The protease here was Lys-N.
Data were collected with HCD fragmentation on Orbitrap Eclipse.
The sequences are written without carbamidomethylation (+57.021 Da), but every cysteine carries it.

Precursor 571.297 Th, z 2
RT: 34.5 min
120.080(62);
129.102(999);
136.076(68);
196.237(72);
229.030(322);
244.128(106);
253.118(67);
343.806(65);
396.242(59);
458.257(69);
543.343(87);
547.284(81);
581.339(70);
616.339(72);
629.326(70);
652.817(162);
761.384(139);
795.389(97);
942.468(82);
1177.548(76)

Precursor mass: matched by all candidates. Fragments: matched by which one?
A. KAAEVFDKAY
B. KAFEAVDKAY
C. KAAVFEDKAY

Answer: B

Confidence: high, 99%
Peaks accounted for: {"761.384": "b7", "795.389": "y7", "942.468": "y8", "547.284": "b5", "629.326": "b6-NH3", "136.076": "imm(Y)", "253.118": "y2", "120.080": "imm(F)"}